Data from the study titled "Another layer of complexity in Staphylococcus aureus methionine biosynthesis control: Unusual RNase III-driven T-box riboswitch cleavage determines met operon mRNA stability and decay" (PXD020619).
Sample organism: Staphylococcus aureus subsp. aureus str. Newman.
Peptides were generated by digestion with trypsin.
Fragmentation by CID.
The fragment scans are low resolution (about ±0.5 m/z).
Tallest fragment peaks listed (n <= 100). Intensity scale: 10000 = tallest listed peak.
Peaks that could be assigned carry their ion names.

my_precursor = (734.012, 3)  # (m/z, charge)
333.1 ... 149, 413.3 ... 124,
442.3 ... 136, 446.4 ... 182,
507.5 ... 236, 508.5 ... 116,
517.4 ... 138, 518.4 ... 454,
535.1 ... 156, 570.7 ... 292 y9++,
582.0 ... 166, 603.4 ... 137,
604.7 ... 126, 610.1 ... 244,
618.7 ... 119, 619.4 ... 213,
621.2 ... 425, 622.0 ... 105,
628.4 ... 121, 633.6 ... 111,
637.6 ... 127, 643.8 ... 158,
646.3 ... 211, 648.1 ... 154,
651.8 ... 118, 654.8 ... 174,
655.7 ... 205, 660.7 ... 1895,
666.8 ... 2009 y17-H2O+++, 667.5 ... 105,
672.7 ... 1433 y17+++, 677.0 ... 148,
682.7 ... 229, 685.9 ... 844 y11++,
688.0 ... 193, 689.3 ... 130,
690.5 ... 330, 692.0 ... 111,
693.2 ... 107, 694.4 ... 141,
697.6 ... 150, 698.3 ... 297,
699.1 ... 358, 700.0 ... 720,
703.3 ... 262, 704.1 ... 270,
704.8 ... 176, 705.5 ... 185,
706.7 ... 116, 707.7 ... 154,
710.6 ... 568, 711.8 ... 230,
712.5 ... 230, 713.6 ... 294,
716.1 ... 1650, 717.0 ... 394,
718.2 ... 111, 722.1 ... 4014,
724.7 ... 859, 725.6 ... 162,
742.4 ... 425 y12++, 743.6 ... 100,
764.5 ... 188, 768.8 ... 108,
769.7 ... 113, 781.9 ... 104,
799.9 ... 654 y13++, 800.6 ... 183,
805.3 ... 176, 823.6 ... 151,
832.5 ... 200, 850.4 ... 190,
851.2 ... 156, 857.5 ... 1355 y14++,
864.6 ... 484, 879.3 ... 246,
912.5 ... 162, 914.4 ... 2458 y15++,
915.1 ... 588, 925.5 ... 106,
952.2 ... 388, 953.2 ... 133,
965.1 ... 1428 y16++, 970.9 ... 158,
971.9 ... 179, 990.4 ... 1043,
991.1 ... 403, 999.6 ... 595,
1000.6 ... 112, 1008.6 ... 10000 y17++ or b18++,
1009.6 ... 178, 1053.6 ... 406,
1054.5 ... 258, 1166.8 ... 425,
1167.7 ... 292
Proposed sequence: ALSTNDDIETAC(cam)R(+10)PFQEGR(+10)
Confidence: 0.99
Elemental formula: C77[13C]12H142N20[15N]8O34S; Theoretical neutral mass: 2199.0129 Da; Explained intensity: 44%; Bond coverage: 8 of 18; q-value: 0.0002; Observed mass: 2199.014 Da; Order taken from the database: A1-L2, E9-T10, A11-R19